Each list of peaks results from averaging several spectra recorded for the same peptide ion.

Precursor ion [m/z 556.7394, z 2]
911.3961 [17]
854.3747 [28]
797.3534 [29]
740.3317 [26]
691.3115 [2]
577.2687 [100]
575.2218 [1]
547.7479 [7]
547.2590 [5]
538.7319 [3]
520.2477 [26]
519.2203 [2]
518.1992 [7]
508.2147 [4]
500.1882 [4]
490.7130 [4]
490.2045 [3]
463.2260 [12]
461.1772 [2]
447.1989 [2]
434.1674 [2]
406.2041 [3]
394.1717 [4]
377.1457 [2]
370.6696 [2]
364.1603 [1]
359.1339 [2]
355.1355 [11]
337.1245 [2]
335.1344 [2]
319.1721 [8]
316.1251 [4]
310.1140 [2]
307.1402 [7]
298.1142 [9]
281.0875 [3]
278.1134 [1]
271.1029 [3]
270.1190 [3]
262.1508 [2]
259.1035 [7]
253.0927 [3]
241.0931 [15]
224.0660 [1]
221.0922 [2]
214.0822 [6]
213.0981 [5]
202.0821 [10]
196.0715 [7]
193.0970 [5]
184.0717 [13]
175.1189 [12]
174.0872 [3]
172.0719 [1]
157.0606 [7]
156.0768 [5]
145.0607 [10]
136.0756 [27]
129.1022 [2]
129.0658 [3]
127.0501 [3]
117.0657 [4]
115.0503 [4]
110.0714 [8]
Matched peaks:
175.1189 y1 +R
262.1508 y2 +S
319.1721 y3 +G
406.2041 y4 +S
463.2260 y5 +G
520.2477 y6 +G
577.2687 y7 +G
740.3317 y8 +Y
370.6696 y8++
797.3534 y9 +G
854.3747 y10 +G
911.3961 y11 +G
115.0503 b2 +GG
202.0821 b3 +S
259.1035 b4 +G
316.1251 b5 +G
447.1989 y11-H2O++
490.7130 y12-H2O++
519.2203 y13-H2O++
184.0717 b3-H2O
241.0931 b4-H2O
298.1142 b5-H2O
355.1355 b6-H2O
518.1992 b7-H2O
575.2218 b8-H2O
174.0872 a3
117.0657 internal-GS-CO
127.0501 internal-GS-H2O
145.0607 internal-GS
172.0719 internal-GGG
193.0970 internal-GY-CO
221.0922 internal-GY
278.1134 internal-GGY
335.1344 internal-GGGY
136.0756 Y immonium
Matches:
#1 GGSGGGYGGGSGSR (confidence 99%)
Mods: none; Molecular formula: C42H65N17O19; Calculated mass: 1111.4643 Da; Cleavages seen: 12 of 13; Protein's organism: Homo sapiens; Residues whose order the peaks leave open: none

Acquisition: Species of origin: Homo sapiens. Precursors were fragmented using HCD.